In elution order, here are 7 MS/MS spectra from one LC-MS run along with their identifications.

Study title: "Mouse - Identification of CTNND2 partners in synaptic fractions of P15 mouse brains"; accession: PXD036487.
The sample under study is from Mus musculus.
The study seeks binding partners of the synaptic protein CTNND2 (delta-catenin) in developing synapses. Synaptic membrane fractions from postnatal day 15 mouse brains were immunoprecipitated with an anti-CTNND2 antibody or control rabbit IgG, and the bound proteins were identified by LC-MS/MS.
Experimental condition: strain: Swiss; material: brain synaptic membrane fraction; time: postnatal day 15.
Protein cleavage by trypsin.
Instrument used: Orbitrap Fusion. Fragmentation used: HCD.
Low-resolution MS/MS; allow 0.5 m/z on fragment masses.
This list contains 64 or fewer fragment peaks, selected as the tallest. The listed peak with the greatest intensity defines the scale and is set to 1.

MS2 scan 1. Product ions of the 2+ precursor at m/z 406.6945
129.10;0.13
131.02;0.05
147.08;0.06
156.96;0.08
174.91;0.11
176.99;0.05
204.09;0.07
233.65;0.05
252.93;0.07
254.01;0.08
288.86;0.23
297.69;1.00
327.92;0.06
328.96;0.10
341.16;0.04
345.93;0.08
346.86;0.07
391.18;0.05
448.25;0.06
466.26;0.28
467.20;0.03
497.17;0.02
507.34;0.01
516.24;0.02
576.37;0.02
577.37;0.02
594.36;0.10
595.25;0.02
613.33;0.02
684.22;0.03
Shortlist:
  CDPRHGK: confident, 99%
Mass error: -1.8 ppm; Neutral mass: 811.374 Da
Ion assignments:
129.10;0.13 "y1-H2O"
131.02;0.05 "none"
147.08;0.06 "y1"
156.96;0.08 "none"
174.91;0.11 "none"
176.99;0.05 "none"
204.09;0.07 "y2"
233.65;0.05 "none"
252.93;0.07 "none"
254.01;0.08 "none"
288.86;0.23 "none"
297.69;1.00 "y5 2+"
327.92;0.06 "none"
328.96;0.10 "none"
341.16;0.04 "y3"
345.93;0.08 "none"
346.86;0.07 "none"
391.18;0.05 "none"
448.25;0.06 "none"
466.26;0.28 "none"
467.20;0.03 "none"
497.17;0.02 "none"
507.34;0.01 "none"
516.24;0.02 "none"
576.37;0.02 "none"
577.37;0.02 "y5-NH3"
594.36;0.10 "y5"
595.25;0.02 "y5 iso1"
613.33;0.02 "none"
684.22;0.03 "none"

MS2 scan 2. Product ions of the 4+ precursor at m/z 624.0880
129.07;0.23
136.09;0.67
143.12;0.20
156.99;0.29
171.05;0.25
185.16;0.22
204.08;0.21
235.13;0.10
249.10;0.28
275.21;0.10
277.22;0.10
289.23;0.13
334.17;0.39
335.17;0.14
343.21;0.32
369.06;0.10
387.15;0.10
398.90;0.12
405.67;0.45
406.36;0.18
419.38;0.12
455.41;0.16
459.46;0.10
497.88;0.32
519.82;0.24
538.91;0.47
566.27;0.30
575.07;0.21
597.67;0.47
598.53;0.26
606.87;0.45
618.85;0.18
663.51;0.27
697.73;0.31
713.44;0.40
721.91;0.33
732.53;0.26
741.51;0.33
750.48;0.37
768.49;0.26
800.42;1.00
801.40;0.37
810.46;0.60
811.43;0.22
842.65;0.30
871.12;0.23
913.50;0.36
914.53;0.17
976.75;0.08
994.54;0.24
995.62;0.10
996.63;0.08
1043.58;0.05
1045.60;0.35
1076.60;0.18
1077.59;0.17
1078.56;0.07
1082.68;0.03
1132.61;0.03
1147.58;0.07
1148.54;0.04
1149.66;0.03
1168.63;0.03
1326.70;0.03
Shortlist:
  KGRPALASQESSLSSPSPSSPVPVK: fairly confident, 90%
Mass error: -0.2 ppm; Neutral mass: 2492.323 Da
Ion assignments:
129.07;0.23 "y1-H2O"
136.09;0.67 "none"
143.12;0.20 "none"
156.99;0.29 "none"
171.05;0.25 "none"
185.16;0.22 "none"
204.08;0.21 "none"
235.13;0.10 "none"
249.10;0.28 "none"
275.21;0.10 "none"
277.22;0.10 "none"
289.23;0.13 "none"
334.17;0.39 "none"
335.17;0.14 "none"
343.21;0.32 "y3"
369.06;0.10 "none"
387.15;0.10 "none"
398.90;0.12 "none"
405.67;0.45 "y8 2+"
406.36;0.18 "none"
419.38;0.12 "none"
455.41;0.16 "b9 2+"
459.46;0.10 "none"
497.88;0.32 "y10 2+"
519.82;0.24 "b10 2+"
538.91;0.47 "none"
566.27;0.30 "none"
575.07;0.21 "none"
597.67;0.47 "none"
598.53;0.26 "none"
606.87;0.45 "b12 2+"
618.85;0.18 "none"
663.51;0.27 "b13 2+"
697.73;0.31 "none"
713.44;0.40 "y7"
721.91;0.33 "none"
732.53;0.26 "none"
741.51;0.33 "b15-H2O 2+"
750.48;0.37 "b15 2+"
768.49;0.26 "none"
800.42;1.00 "none"
801.40;0.37 "none"
810.46;0.60 "y8"
811.43;0.22 "y8 iso1"
842.65;0.30 "b17 2+"
871.12;0.23 "none"
913.50;0.36 "none"
914.53;0.17 "none"
976.75;0.08 "none"
994.54;0.24 "y10"
995.62;0.10 "y10 iso1"
996.63;0.08 "none"
1043.58;0.05 "none"
1045.60;0.35 "none"
1076.60;0.18 "none"
1077.59;0.17 "none"
1078.56;0.07 "none"
1082.68;0.03 "none"
1132.61;0.03 "none"
1147.58;0.07 "none"
1148.54;0.04 "none"
1149.66;0.03 "none"
1168.63;0.03 "y12"
1326.70;0.03 "none"

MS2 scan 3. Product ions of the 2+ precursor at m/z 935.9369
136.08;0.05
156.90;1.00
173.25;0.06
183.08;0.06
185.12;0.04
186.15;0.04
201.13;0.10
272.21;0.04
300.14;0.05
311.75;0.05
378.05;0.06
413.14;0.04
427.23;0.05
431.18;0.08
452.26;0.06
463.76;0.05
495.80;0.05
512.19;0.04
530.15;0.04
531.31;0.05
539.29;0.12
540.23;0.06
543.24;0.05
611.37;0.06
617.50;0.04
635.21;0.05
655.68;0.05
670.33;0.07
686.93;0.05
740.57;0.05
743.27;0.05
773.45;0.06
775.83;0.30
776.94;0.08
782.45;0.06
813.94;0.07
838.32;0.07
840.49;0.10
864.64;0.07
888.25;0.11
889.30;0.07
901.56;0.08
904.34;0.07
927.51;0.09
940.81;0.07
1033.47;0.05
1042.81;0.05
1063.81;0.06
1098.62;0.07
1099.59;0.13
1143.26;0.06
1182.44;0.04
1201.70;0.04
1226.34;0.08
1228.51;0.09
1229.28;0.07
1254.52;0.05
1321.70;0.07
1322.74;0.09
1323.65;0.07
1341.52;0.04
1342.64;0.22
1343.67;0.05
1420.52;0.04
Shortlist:
  LSETVNEGTSNSLSTCTK: fairly confident, 90%
Mass error: -1.8 ppm; Neutral mass: 1869.859 Da
Ion assignments:
136.08;0.05 "none"
156.90;1.00 "none"
173.25;0.06 "a2"
183.08;0.06 "b2-H2O"
185.12;0.04 "none"
186.15;0.04 "none"
201.13;0.10 "b2"
272.21;0.04 "none"
300.14;0.05 "none"
311.75;0.05 "none"
378.05;0.06 "none"
413.14;0.04 "b4-H2O"
427.23;0.05 "none"
431.18;0.08 "b4"
452.26;0.06 "y4"
463.76;0.05 "none"
495.80;0.05 "none"
512.19;0.04 "none"
530.15;0.04 "b5"
531.31;0.05 "none"
539.29;0.12 "y5"
540.23;0.06 "none"
543.24;0.05 "none"
611.37;0.06 "none"
617.50;0.04 "none"
635.21;0.05 "none"
655.68;0.05 "none"
670.33;0.07 "none"
686.93;0.05 "none"
740.57;0.05 "none"
743.27;0.05 "none"
773.45;0.06 "b7"
775.83;0.30 "none"
776.94;0.08 "none"
782.45;0.06 "none"
813.94;0.07 "none"
838.32;0.07 "none"
840.49;0.10 "none"
864.64;0.07 "none"
888.25;0.11 "none"
889.30;0.07 "none"
901.56;0.08 "none"
904.34;0.07 "none"
927.51;0.09 "none"
940.81;0.07 "none"
1033.47;0.05 "none"
1042.81;0.05 "none"
1063.81;0.06 "none"
1098.62;0.07 "y11"
1099.59;0.13 "none"
1143.26;0.06 "none"
1182.44;0.04 "none"
1201.70;0.04 "b12-H2O"
1226.34;0.08 "none"
1228.51;0.09 "none"
1229.28;0.07 "none"
1254.52;0.05 "none"
1321.70;0.07 "none"
1322.74;0.09 "none"
1323.65;0.07 "none"
1341.52;0.04 "y13"
1342.64;0.22 "none"
1343.67;0.05 "none"
1420.52;0.04 "none"

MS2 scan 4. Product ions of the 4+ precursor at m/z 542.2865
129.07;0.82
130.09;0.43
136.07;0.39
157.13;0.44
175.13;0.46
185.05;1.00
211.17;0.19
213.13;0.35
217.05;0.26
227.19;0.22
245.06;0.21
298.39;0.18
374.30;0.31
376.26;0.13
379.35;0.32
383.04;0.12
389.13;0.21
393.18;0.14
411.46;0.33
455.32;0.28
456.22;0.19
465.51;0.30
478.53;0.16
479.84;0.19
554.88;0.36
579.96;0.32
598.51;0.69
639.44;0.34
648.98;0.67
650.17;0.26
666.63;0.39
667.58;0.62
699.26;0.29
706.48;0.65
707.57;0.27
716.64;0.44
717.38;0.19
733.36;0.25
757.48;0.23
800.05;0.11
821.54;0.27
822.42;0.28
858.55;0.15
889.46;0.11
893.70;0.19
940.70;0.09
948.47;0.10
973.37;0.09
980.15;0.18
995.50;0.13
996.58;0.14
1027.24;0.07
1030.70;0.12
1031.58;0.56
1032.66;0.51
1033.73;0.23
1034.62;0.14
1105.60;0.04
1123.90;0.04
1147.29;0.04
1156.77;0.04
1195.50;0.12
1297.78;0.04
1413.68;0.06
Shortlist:
  VAPLSSSLDTSLDFSKENKK: fairly confident, 90%
Mass error: -2.2 ppm; Neutral mass: 2165.117 Da
Ion assignments:
129.07;0.82 "y1-H2O"
130.09;0.43 "none"
136.07;0.39 "none"
157.13;0.44 "none"
175.13;0.46 "none"
185.05;1.00 "none"
211.17;0.19 "none"
213.13;0.35 "none"
217.05;0.26 "none"
227.19;0.22 "none"
245.06;0.21 "none"
298.39;0.18 "none"
374.30;0.31 "none"
376.26;0.13 "none"
379.35;0.32 "none"
383.04;0.12 "none"
389.13;0.21 "y3"
393.18;0.14 "none"
411.46;0.33 "none"
455.32;0.28 "none"
456.22;0.19 "none"
465.51;0.30 "none"
478.53;0.16 "none"
479.84;0.19 "none"
554.88;0.36 "y9 2+"
579.96;0.32 "none"
598.51;0.69 "y10 2+"
639.44;0.34 "none"
648.98;0.67 "y11 2+"
650.17;0.26 "none"
666.63;0.39 "none"
667.58;0.62 "none"
699.26;0.29 "none"
706.48;0.65 "y12 2+"
707.57;0.27 "none"
716.64;0.44 "none"
717.38;0.19 "b14 2+"
733.36;0.25 "y6"
757.48;0.23 "none"
800.05;0.11 "none"
821.54;0.27 "none"
822.42;0.28 "none"
858.55;0.15 "none"
889.46;0.11 "b17 2+"
893.70;0.19 "y16 2+"
940.70;0.09 "none"
948.47;0.10 "none"
973.37;0.09 "none"
980.15;0.18 "none"
995.50;0.13 "y8"
996.58;0.14 "none"
1027.24;0.07 "none"
1030.70;0.12 "none"
1031.58;0.56 "none"
1032.66;0.51 "none"
1033.73;0.23 "none"
1034.62;0.14 "none"
1105.60;0.04 "none"
1123.90;0.04 "none"
1147.29;0.04 "none"
1156.77;0.04 "none"
1195.50;0.12 "y10"
1297.78;0.04 "none"
1413.68;0.06 "none"

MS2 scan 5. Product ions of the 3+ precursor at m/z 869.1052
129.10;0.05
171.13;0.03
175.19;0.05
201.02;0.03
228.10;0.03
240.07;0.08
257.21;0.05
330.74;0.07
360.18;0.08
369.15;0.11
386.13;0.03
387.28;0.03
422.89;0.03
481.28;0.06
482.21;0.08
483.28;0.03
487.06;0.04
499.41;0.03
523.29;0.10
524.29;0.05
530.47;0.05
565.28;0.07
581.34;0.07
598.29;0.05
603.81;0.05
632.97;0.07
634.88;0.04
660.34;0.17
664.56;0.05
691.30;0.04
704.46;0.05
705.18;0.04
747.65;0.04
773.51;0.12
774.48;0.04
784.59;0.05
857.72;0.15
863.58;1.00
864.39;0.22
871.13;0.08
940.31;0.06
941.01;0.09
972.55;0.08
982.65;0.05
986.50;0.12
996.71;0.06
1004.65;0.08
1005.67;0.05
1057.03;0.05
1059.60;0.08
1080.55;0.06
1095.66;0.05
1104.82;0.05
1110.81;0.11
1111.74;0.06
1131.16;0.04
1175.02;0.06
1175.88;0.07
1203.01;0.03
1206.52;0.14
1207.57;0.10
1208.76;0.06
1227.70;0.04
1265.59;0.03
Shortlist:
  QQELVQKEESTVFSQAIHYANR: confident, 99%
Mass error: +0.2 ppm; Neutral mass: 2604.294 Da
Ion assignments:
129.10;0.05 "none"
171.13;0.03 "none"
175.19;0.05 "y1"
201.02;0.03 "none"
228.10;0.03 "none"
240.07;0.08 "b2-NH3"
257.21;0.05 "b2"
330.74;0.07 "y5 2+"
360.18;0.08 "y3"
369.15;0.11 "b3-NH3"
386.13;0.03 "b3"
387.28;0.03 "none"
422.89;0.03 "y7 2+"
481.28;0.06 "b4-H2O"
482.21;0.08 "b4-NH3"
483.28;0.03 "b4-NH3 iso1"
487.06;0.04 "none"
499.41;0.03 "b4"
523.29;0.10 "y4"
524.29;0.05 "none"
530.47;0.05 "none"
565.28;0.07 "none"
581.34;0.07 "b5-NH3"
598.29;0.05 "b5"
603.81;0.05 "y10 2+"
632.97;0.07 "none"
634.88;0.04 "none"
660.34;0.17 "y5"
664.56;0.05 "none"
691.30;0.04 "none"
704.46;0.05 "none"
705.18;0.04 "none"
747.65;0.04 "y13 2+"
773.51;0.12 "y6"
774.48;0.04 "y6 iso1"
784.59;0.05 "none"
857.72;0.15 "none"
863.58;1.00 "none"
864.39;0.22 "none"
871.13;0.08 "none"
940.31;0.06 "none"
941.01;0.09 "none"
972.55;0.08 "y8"
982.65;0.05 "none"
986.50;0.12 "none"
996.71;0.06 "none"
1004.65;0.08 "y17 2+"
1005.67;0.05 "none"
1057.03;0.05 "none"
1059.60;0.08 "y9"
1080.55;0.06 "none"
1095.66;0.05 "none"
1104.82;0.05 "none"
1110.81;0.11 "y19 2+"
1111.74;0.06 "none"
1131.16;0.04 "none"
1175.02;0.06 "y20 2+"
1175.88;0.07 "none"
1203.01;0.03 "none"
1206.52;0.14 "y10"
1207.57;0.10 "y10 iso1"
1208.76;0.06 "none"
1227.70;0.04 "none"
1265.59;0.03 "none"

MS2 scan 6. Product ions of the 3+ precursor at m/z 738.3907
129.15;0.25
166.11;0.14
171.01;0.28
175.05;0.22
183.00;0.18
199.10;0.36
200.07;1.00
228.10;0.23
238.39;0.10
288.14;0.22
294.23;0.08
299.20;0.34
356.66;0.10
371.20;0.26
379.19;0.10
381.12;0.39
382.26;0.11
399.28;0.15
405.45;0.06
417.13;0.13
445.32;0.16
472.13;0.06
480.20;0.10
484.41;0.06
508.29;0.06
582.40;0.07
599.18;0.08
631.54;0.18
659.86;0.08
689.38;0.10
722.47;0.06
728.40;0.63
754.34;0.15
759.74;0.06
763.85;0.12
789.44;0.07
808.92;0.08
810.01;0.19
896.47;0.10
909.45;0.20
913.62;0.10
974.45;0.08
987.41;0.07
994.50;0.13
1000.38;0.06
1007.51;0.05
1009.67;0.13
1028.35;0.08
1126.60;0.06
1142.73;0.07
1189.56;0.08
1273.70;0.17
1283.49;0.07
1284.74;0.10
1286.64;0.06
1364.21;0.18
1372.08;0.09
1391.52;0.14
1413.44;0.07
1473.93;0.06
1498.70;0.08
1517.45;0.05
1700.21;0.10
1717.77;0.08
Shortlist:
  AQVVVTVKDMNDNAPTIEIR: confident, 99%
Mass error: -0.9 ppm; Neutral mass: 2212.150 Da
Ion assignments:
129.15;0.25 "none"
166.11;0.14 "none"
171.01;0.28 "none"
175.05;0.22 "y1"
183.00;0.18 "b2-NH3"
199.10;0.36 "none"
200.07;1.00 "b2"
228.10;0.23 "none"
238.39;0.10 "none"
288.14;0.22 "y2"
294.23;0.08 "none"
299.20;0.34 "b3"
356.66;0.10 "none"
371.20;0.26 "none"
379.19;0.10 "none"
381.12;0.39 "b4-NH3"
382.26;0.11 "b4-NH3 iso1"
399.28;0.15 "y3-H2O"
405.45;0.06 "none"
417.13;0.13 "y3"
445.32;0.16 "none"
472.13;0.06 "none"
480.20;0.10 "b5-NH3"
484.41;0.06 "none"
508.29;0.06 "none"
582.40;0.07 "none"
599.18;0.08 "none"
631.54;0.18 "y5"
659.86;0.08 "none"
689.38;0.10 "none"
722.47;0.06 "none"
728.40;0.63 "y6"
754.34;0.15 "none"
759.74;0.06 "none"
763.85;0.12 "none"
789.44;0.07 "none"
808.92;0.08 "none"
810.01;0.19 "none"
896.47;0.10 "y8-NH3"
909.45;0.20 "none"
913.62;0.10 "y8"
974.45;0.08 "none"
987.41;0.07 "none"
994.50;0.13 "none"
1000.38;0.06 "none"
1007.51;0.05 "y18 2+"
1009.67;0.13 "none"
1028.35;0.08 "none"
1126.60;0.06 "none"
1142.73;0.07 "y10"
1189.56;0.08 "none"
1273.70;0.17 "y11"
1283.49;0.07 "none"
1284.74;0.10 "none"
1286.64;0.06 "none"
1364.21;0.18 "none"
1372.08;0.09 "none"
1391.52;0.14 "none"
1413.44;0.07 "none"
1473.93;0.06 "none"
1498.70;0.08 "y13-H2O"
1517.45;0.05 "none"
1700.21;0.10 "none"
1717.77;0.08 "none"

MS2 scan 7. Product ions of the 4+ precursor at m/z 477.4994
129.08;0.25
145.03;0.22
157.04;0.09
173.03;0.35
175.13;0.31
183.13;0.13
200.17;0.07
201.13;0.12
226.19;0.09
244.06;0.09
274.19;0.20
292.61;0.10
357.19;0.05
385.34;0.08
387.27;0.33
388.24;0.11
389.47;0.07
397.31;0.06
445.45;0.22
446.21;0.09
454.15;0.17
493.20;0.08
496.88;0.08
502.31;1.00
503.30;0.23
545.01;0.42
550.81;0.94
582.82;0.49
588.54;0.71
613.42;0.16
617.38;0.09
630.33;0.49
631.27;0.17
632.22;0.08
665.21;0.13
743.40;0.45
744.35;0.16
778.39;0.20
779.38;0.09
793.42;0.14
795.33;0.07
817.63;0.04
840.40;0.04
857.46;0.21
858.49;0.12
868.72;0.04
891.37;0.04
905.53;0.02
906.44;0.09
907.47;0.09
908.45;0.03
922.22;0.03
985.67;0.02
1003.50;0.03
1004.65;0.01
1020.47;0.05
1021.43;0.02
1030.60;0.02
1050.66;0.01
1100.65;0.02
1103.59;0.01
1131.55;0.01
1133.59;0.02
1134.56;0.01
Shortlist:
  GSIDRMFDKNLQDLVR: confident, 99%
Mass error: -2.4 ppm; Neutral mass: 1905.968 Da
Ion assignments:
129.08;0.25 "none"
145.03;0.22 "b2"
157.04;0.09 "y1-H2O"
173.03;0.35 "none"
175.13;0.31 "y1"
183.13;0.13 "none"
200.17;0.07 "none"
201.13;0.12 "none"
226.19;0.09 "none"
244.06;0.09 "none"
274.19;0.20 "y2"
292.61;0.10 "none"
357.19;0.05 "none"
385.34;0.08 "none"
387.27;0.33 "y3"
388.24;0.11 "y3 iso1"
389.47;0.07 "none"
397.31;0.06 "none"
445.45;0.22 "none"
446.21;0.09 "none"
454.15;0.17 "none"
493.20;0.08 "y8 2+"
496.88;0.08 "none"
502.31;1.00 "y4"
503.30;0.23 "y4 iso1"
545.01;0.42 "none"
550.81;0.94 "y9 2+"
582.82;0.49 "b10 2+"
588.54;0.71 "y14 3+"
613.42;0.16 "none"
617.38;0.09 "y15 3+"
630.33;0.49 "y5"
631.27;0.17 "y5 iso1"
632.22;0.08 "none"
665.21;0.13 "none"
743.40;0.45 "y6"
744.35;0.16 "y6 iso1"
778.39;0.20 "none"
779.38;0.09 "none"
793.42;0.14 "none"
795.33;0.07 "none"
817.63;0.04 "b14 2+"
840.40;0.04 "y7-NH3"
857.46;0.21 "y7"
858.49;0.12 "y7 iso1"
868.72;0.04 "none"
891.37;0.04 "none"
905.53;0.02 "none"
906.44;0.09 "none"
907.47;0.09 "none"
908.45;0.03 "none"
922.22;0.03 "none"
985.67;0.02 "y8"
1003.50;0.03 "none"
1004.65;0.01 "none"
1020.47;0.05 "none"
1021.43;0.02 "none"
1030.60;0.02 "none"
1050.66;0.01 "none"
1100.65;0.02 "y9"
1103.59;0.01 "none"
1131.55;0.01 "none"
1133.59;0.02 "none"
1134.56;0.01 "none"